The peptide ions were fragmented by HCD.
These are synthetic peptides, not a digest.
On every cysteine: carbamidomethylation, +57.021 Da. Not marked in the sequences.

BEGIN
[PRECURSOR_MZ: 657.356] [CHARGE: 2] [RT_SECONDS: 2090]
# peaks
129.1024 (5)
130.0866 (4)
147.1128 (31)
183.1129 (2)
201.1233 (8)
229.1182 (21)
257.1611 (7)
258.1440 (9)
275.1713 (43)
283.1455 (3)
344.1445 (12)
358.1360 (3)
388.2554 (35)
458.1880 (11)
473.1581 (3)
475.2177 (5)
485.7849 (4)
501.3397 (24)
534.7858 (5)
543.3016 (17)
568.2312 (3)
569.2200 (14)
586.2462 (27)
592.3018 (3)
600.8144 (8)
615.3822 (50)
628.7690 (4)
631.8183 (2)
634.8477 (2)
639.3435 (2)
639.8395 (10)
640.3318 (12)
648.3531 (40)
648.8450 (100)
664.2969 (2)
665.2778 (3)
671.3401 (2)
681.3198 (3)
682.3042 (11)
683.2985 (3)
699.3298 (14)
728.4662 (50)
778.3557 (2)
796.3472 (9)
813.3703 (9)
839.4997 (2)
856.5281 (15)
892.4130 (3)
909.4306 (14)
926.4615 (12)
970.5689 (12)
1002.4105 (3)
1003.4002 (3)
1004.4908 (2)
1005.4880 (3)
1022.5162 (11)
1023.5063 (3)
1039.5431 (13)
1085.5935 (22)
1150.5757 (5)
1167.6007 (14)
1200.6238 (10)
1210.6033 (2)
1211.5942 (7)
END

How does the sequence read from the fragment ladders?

The precursor ion (m/z 657.356, charge 2+) has a neutral mass of 1312.697 Da.

y ions: C-terminus first, starting mass water plus a proton (19.018):
y1 147.1128: +128.0950 = K
y2 275.1713: +128.0585 = Q
y3 388.2554: +113.0841 = L/I
y4 501.3397: +113.0843 = L/I
y5 615.3822: +114.0425 = N
y6 728.4662: +113.0840 = L/I
y7 856.5281: +128.0619 = Q
y8 970.5689: +114.0408 = N
y9 1085.5935: +115.0246 = D
y10 1200.6238: +115.0303 = D
Interval from the last y ion to the full peptide (MH+): 113.08 = L/I

b-ion ladder, read starting at the N-terminus, from a single proton (1.007):
b2 229.1182: +228.1109 = tentatively D + L/I, or E + V, or M + P, order unknown
b3 344.1445: +115.0263 = D
b4 458.1880: +114.0435 = N
b5 586.2462: +128.0582 = Q
b6 699.3298: +113.0836 = L/I
b7 813.3703: +114.0405 = N
b8 926.4615: +113.0912 = L/I
b9 1039.5431: +113.0816 = L/I
b10 1167.6007: +128.0576 = Q
From the end of the b ladder to the whole peptide (MH+, less water): 128.09 = K

The match is the peptide LDDNQLNLIQK. Its calculated mass is 1312.699 Da. The masses do not tell L from I, so that choice is not read from the ladders.

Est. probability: 0.99
Peak assignments: {"precursor-NH3++": 648.8450, "y6+": 728.4662, "y5+": 615.3822, "y2+": 275.1713, "precursor-H2O++": 648.3531, "y3+": 388.2554, "y1+": 147.1128, "b5+": 586.2462, "y4+": 501.3397, "y9+": 1085.5935, "b2+": 229.1182, "y9++": 543.3016, "y7+": 856.5281, "b10+": 1167.6007, "b6+": 699.3298, "b5-NH3+": 569.2200, "b8-NH3+": 909.4306, "b9+": 1039.5431, "b8+": 926.4615, "b3+": 344.1445, "y8+": 970.5689, "b4+": 458.1880, "b6-NH3+": 682.3042, "b9-NH3+": 1022.5162, "y10+": 1200.6238, "b7-NH3+": 796.3472, "y2-NH3+": 258.1440, "b7+": 813.3703, "y10++": 600.8144, "a2+": 201.1233, "y2-H2O+": 257.1611, "b10-NH3+": 1150.5757, "y1-H2O+": 129.1024, "y9-NH3++": 534.7858, "y1-NH3+": 130.0866, "y8++": 485.7849, "y10-NH3++": 592.3018, "b5-H2O+": 568.2312, "b6-H2O+": 681.3198, "internal DNQ": 358.1360, "a6+": 671.3401, "y7-NH3+": 839.4997}